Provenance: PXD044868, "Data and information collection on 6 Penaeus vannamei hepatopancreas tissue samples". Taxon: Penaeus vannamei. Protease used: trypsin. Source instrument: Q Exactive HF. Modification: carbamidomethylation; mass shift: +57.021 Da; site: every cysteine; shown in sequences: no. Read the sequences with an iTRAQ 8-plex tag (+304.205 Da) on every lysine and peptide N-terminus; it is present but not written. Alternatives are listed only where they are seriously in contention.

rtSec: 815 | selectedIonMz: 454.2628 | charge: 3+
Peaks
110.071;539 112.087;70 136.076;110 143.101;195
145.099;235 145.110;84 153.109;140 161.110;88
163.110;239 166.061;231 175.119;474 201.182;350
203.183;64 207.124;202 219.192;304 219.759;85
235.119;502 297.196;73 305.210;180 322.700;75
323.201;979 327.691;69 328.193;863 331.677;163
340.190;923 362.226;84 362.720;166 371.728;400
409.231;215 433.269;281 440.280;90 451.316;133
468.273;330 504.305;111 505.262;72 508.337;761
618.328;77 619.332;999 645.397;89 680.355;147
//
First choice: QADPHGK, probability 0.99
Modifications: only the fixed ones
Error: -4.0 ppm
Intensity explained: 40%
Backbone bonds with an ion: 6 of 6
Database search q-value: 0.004
Stretches of unproven order: none
Explained peaks:
- 451.316: y1
- 508.337: y2
- 645.397: y3
- 323.201: y3^2
- 371.728: y4^2
- 433.269: b1
- 504.305: b2
- 619.332: b3
- 110.071: Imm-H
- 305.210: whole tag